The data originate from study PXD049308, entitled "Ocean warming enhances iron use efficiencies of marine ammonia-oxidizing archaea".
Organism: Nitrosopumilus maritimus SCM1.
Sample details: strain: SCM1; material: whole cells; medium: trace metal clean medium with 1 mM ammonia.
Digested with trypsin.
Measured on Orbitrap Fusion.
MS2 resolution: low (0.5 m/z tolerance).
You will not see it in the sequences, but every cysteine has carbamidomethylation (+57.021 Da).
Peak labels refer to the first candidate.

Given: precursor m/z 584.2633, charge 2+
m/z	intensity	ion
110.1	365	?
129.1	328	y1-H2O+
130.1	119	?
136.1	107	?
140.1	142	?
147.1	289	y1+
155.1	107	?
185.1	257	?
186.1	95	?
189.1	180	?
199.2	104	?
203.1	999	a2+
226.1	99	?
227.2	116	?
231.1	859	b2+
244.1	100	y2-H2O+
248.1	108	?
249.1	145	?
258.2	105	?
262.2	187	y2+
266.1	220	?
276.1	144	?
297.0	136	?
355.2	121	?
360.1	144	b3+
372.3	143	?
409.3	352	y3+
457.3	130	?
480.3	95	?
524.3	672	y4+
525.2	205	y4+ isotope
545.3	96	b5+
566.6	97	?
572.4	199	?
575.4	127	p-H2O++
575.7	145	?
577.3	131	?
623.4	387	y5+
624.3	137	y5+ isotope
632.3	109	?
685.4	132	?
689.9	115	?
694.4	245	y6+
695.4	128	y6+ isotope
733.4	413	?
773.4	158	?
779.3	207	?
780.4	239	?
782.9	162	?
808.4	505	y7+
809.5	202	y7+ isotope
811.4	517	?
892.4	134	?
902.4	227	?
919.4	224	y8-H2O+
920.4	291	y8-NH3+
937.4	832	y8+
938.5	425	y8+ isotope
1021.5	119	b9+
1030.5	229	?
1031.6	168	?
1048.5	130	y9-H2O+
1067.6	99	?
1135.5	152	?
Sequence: TEENAVDFDK
Confidence: confident
PTMs: none | Chemical formula: C49H74N12O21 | Error: +2.5 ppm | Explained intensity: 54% | Cleavages seen: 8 of 9 | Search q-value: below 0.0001 | Order taken from the database: T1-E2